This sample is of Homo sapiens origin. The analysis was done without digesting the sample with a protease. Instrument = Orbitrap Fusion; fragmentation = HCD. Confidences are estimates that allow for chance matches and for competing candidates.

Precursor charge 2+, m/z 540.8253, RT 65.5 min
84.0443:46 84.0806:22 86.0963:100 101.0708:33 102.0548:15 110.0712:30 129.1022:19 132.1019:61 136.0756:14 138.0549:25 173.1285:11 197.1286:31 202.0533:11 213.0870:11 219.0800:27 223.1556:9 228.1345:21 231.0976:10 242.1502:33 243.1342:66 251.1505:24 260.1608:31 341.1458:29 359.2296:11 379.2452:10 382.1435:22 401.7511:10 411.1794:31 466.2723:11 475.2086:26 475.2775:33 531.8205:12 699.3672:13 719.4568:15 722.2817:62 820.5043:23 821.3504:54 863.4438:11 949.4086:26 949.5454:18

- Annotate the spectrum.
  - 132.1019: y1 +L
- 475.2775: y4 +LTE
- 379.2452: b3 +KLH
- 719.4568: b6 +LNL
- 820.5043: b7 +T
- 949.5454: b8 +E
- 243.1342: y2-H2O
- 401.7511: b7-H2O(2+)
- 466.2723: b8-H2O(2+)
- 531.8205: precursor-H2O(2+)
- 84.0443: immonium E-H2O
- 84.0806: immonium K-NH3
- 86.0963: immonium L/I
- 102.0548: immonium E
- 110.0712: immonium H

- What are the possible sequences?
  KLHLNLTEL - 99%
Likely co-fragmented peptide: AM(ox)YPDQVQL, charge 2, m/z 540.76; its peaks: b2 219.0800, y2 260.1608, y3 359.2296, b3 382.1435, y6 699.3672, b6 722.2817, b7 821.3504, b8 949.4086